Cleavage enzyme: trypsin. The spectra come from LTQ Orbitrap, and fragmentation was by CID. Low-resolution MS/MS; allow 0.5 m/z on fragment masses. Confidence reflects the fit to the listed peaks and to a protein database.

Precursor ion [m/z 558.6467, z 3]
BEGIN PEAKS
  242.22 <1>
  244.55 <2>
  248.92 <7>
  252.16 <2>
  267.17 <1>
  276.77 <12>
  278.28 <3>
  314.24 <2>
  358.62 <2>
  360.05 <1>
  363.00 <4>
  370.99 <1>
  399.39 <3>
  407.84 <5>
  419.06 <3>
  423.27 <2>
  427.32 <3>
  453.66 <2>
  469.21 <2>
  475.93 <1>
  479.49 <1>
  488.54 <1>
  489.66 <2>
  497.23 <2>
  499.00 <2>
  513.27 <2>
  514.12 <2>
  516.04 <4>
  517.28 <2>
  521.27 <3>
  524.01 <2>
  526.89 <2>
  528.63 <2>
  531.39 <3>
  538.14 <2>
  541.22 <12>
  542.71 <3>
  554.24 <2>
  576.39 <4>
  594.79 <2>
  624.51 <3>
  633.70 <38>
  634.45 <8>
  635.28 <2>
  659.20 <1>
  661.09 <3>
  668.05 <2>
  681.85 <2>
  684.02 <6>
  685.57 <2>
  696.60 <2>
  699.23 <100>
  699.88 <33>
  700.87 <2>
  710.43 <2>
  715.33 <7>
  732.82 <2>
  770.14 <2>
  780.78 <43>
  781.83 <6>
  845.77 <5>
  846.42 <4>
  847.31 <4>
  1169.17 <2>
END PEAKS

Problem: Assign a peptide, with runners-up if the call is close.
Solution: IYMPIDLIPDIKDK (prob. 0.99)

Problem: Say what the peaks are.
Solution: 248.92 (a2) | 276.77 (y7+++ or b2) | 407.84 (b3) | 633.70 (y11++) | 699.23 (y12++) | 780.78 (y13++) | 846.42 (b7)

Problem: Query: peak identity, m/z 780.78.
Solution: That peak, m/z 780.78, is y13++: the last 13 residues (YMPIDLIPDIKDK), charge 2+.

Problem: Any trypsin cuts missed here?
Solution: Cleavage did not occur after K12; the total is 1.